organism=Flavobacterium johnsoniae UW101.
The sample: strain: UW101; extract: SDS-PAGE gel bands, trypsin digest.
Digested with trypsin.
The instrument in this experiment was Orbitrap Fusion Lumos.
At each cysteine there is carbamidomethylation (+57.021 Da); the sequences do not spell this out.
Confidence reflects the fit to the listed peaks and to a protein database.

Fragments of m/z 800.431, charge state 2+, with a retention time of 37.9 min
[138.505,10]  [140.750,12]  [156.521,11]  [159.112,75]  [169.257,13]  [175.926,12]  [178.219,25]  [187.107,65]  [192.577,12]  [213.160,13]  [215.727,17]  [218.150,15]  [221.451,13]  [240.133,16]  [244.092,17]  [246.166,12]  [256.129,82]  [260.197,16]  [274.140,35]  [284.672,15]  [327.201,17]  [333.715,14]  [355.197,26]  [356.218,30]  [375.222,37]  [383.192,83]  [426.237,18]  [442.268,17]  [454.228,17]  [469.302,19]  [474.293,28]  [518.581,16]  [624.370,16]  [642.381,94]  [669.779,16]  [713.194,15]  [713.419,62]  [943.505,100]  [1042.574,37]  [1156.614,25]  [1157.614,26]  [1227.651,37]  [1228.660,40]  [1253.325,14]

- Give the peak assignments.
  260.197 -> y2 +IK, 375.222 -> y3 +D, 474.293 -> y4 +V, 642.381 -> y6 +PA, 713.419 -> y7 +A, 943.505 -> y9 +TE, 1042.574 -> y10 +V, 1156.614 -> y11 +N, 1227.651 -> y12 +A, 187.107 -> b2 +SV, 274.140 -> b3 +S, 624.370 -> y6-H2O, 256.129 -> b3-H2O, 355.197 -> b4-H2O, 426.237 -> b5-H2O, 159.112 -> a2, 240.133 -> int APA, 383.192 -> int PAVD, 1157.614 -> y11 isotope, 1228.660 -> y12 isotope

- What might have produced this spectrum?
  SVSVANVTEAPAVDIK 99%

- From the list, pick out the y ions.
  y2, y3, y4, y6, y7, y9, y10, y11 and y12.

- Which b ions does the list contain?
  b2 and b3.

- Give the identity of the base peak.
  The peak at m/z 943.505 is assigned to y9, which represents the last 9 residues (TEAPAVDIK), charge 1+.